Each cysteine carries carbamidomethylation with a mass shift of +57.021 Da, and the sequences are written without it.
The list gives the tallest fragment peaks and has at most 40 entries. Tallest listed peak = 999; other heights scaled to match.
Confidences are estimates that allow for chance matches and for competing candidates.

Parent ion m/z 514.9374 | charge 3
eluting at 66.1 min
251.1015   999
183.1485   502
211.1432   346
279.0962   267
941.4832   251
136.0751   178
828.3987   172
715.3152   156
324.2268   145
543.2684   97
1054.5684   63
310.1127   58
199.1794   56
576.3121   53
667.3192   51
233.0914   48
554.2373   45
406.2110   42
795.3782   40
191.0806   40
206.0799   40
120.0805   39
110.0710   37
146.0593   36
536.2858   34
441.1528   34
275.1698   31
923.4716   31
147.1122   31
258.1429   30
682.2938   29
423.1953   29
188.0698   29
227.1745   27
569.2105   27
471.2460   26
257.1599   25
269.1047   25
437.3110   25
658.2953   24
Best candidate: DYLPILLGDHMQK (99%)
Calculated mass: 1541.7912 Da; Precursor error: -0.5 ppm; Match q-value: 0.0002
Ions assigned: 251.1015 [a2], 183.1485 [int(LP-CO)], 211.1432 [int(LP)], 279.0962 [b2], 941.4832 [y8], 136.0751 [imm. Y], 828.3987 [y7], 715.3152 [y6], 324.2268 [int(LPI)], 543.2684 [y4], 1054.5684 [y9], 310.1127 [int(GDH)], 199.1794 [int(IL-CO)], 576.3121 [y10^2+], 406.2110 [y3], 110.0710 [imm. H], 441.1528 [int(GDHM)], 275.1698 [y2], 923.4716 [y8-H2O], 147.1122 [y1], 258.1429 [y2-NH3], 423.1953 [int(LGDH)], 227.1745 [int(IL)], 471.2460 [y8^2+], 257.1599 [y2-H2O], 269.1047 [int(HM)], 437.3110 [int(LPIL)], 658.2953 [y5]

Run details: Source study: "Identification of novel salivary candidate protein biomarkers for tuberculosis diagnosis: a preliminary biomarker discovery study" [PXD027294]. The sample comes from Homo sapiens. Sample conditions: material: saliva. Digestion of the proteins employed trypsin. MS2 spectra: HCD, acquired on Q Exactive.